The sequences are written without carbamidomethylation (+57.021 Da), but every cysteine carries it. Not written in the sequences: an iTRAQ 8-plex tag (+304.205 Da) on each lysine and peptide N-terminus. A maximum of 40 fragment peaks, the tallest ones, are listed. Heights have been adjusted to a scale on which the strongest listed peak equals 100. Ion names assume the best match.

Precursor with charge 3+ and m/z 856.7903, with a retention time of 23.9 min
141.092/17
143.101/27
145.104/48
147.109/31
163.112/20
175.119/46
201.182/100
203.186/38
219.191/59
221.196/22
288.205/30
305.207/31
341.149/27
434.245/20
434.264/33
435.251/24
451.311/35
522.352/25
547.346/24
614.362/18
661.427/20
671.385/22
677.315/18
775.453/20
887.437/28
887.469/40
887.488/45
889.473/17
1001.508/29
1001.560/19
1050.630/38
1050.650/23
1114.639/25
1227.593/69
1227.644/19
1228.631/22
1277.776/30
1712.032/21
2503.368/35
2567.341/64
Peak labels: 175.119 (y1) | 288.205 (y2) | 677.315 (y5) | 887.469 (y7) | 1001.508 (y8) | 1227.593 (y10) | 1114.639 (b4) | 614.362 (b5++) | 671.385 (b6++)
Leading candidate: KTM[Oxidation]EINPENPIMEELR
Chance of being right: 99%
PTMs: oxidation on M3 | Molecular formula: C96[13C]14H186N28[15N]2O35S2 | Calculated mass: 2567.3549 Da | Mass error: -2.3 ppm | Matched intensity: 23% | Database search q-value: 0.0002 | Order not shown by the fragments: K1-E4, P7-E8, P10-I11, M12-E14

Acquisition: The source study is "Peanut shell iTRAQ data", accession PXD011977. The sample derives from Arachis hypogaea. Experimental condition: run type: fraction series; material: shell; extract: high-pH reversed-phase peptide fraction; itraq channels: mixed treatment conditions. The proteins were cleaved with trypsin. MS instrument: TripleTOF 5600.